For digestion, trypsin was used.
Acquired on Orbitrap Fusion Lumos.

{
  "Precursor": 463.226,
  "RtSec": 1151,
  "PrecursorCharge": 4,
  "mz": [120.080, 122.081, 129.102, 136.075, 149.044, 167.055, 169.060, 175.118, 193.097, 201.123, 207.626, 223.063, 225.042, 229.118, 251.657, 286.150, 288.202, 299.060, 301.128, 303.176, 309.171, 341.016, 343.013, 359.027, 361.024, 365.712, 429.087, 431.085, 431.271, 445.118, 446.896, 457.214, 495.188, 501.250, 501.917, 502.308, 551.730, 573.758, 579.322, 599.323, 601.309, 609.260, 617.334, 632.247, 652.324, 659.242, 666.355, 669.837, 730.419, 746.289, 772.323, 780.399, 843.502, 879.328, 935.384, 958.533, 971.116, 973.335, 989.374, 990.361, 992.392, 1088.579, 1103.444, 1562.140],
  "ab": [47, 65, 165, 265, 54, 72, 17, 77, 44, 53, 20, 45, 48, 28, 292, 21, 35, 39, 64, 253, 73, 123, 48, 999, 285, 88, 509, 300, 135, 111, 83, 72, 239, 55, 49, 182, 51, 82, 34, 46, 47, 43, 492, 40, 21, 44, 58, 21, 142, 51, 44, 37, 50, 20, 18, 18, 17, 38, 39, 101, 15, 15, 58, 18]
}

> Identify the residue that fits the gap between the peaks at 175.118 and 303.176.
The gap equals 128.058 and corresponds to glutamine (Q), which has a residue mass of 128.059.

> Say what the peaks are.
175.118 (y1 +R) | 303.176 (y2 +Q) | 431.271 (y3 +K) | 502.308 (y4 +A) | 251.657 (y4 2+) | 617.334 (y5 +D) | 309.171 (y5 2+) | 730.419 (y6 +I) | 365.712 (y6 2+) | 843.502 (y7 +L) | 958.533 (y8 +D) | 601.309 (y10 2+ +NE) | 669.837 (y11 2+ +H) | 446.896 (y11 3+) | 501.250 (y12 3+ +Y) | 286.150 (y2-NH3) | 207.626 (y3-NH3 2+) | 599.323 (y5-H2O) | 169.060 (b2-NH3) | 495.188 (b4-NH3) | 632.247 (b5-NH3) | 746.289 (b6-NH3) | 989.374 (b8-H2O) | 990.361 (b8-NH3) | 1103.444 (b9-NH3) | 551.730 (b9-H2O 2+) | 201.123 (int(DL-CO)) | 229.118 (int(DL)) | 301.128 (int(YH)) | 136.075 (Imm-Y)

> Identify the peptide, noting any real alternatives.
{"QGYYHNEDLIDAKQR": 0.99}

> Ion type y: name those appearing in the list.
y1, y2, y3, y4, y5, y6, y7, y8, y10, y11 and y12.

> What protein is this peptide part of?
Clathrin heavy chain (SS50377_14164, V6LQ88), residues 1621 to 1635.

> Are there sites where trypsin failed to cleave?
1 left uncut: after K13.

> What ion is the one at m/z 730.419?
Assignment for m/z 730.419: y6, i.e. the last 6 residues (IDAKQR), charge 1+.